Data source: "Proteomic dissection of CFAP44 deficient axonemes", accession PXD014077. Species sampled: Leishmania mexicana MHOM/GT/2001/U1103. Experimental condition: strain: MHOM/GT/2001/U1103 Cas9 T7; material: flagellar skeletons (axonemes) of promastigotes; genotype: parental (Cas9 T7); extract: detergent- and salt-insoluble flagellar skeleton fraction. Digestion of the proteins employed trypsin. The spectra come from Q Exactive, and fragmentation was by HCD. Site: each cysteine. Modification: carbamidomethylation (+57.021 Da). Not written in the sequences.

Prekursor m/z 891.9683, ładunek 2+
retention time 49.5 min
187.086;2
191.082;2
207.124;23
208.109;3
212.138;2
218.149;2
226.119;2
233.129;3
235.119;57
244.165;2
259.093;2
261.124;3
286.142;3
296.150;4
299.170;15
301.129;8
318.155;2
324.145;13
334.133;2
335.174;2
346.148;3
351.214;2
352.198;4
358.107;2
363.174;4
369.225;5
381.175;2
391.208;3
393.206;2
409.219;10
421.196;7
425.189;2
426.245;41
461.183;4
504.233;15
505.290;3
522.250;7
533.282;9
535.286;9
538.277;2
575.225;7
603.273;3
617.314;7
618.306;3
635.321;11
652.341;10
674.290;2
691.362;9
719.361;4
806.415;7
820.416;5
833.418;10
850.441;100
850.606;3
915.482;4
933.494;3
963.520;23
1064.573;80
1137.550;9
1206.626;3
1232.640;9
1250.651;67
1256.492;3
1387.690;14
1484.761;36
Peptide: AVQPHWTIPTPEGPPR
Confidence: very high
Close rivals: n/a
Elemental formula: C82H123N23O22 | Share of listed intensity explained: 79% | Backbone bonds with an ion: 8 of 15 | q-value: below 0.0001 | From protein: Uncharacterized protein (LMXM_25_0715, E9AXE9) | Position in protein: 136-151 | Organism: Leishmania mexicana | Order not fixed by the main ion series: A1-Q3, P4-H5, P9-T10, P11-E12, P14-R16
Annotated peaks:
369.225: y3
426.245: y4
652.341: y6
850.441: y8
963.520: y9
1064.573: y10
1250.651: y11
1484.761: y13
299.170: b3
533.282: b5
719.361: b6
820.416: b7
933.494: b8
351.214: y3-18
352.198: y3-17
409.219: y4-17
833.418: y8-17
1232.640: y11-18
617.314: y11-17(2+)
915.482: b8-18
505.290: a5
691.362: a6
207.124: PH-28 internal
226.119: QP internal
235.119: PH internal
296.150: HW-28 internal
324.145: HW internal
363.174: QPH internal
381.175: PEGP internal
421.196: PHW internal
538.277: HWTI internal